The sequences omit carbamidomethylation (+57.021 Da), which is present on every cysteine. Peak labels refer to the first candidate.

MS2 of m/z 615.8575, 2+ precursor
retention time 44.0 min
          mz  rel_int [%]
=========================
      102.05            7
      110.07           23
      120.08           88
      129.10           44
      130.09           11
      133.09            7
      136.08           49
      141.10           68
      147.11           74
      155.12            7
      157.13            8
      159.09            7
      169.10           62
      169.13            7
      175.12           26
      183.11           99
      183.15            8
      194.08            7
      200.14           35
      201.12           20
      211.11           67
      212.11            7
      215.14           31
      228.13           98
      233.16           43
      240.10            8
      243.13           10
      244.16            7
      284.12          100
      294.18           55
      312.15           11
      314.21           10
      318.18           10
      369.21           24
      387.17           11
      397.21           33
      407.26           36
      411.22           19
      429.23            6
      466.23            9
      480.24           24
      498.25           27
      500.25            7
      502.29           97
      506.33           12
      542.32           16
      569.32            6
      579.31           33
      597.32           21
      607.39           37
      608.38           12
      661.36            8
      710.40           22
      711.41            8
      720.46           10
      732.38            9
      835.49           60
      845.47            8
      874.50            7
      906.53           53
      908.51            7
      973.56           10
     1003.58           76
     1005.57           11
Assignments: [(147.11, "y1 +K"), (294.18, "y2 +F"), (407.26, "y3 +L"), (506.33, "y4 +V"), (607.39, "y5 +T"), (720.46, "y6 +I"), (835.49, "y7 +D"), (906.53, "y8 +A"), (1003.58, "y9 +P"), (502.29, "y9 2+"), (228.13, "b2 +LN"), (129.10, "y1-H2O"), (130.09, "y1-NH3"), (211.11, "b2-NH3"), (200.14, "a2"), (141.10, "internal PA-CO"), (169.10, "internal PA"), (183.11, "internal TV-H2O"), (201.12, "internal TV"), (215.14, "internal IT"), (284.12, "internal PAD"), (314.21, "internal ITV"), (397.21, "internal PADI"), (429.23, "internal DITV"), (498.25, "internal PADIT"), (597.32, "internal PADITV"), (120.08, "F immonium")]
First choice: LNPADITVLFK, probability 0.99
Formula: C58H95N13O16
Theoretical neutral mass: 1229.7020 Da
Precursor error: -1.2 ppm
Bonds covered: 9 of 10
From protein: Negative elongation factor C/D (NELFCD, Q8IXH7)
Taxon: Homo sapiens
Precursor neutral mass: 1229.700 Da

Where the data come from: Sample from Homo sapiens. Experimental condition: run type: fraction series; strain: HCCLM3; material: cells; health: hepatocellular carcinoma; method: Q Exactive, data-dependent LC-MS/MS. Frag. method: HCD.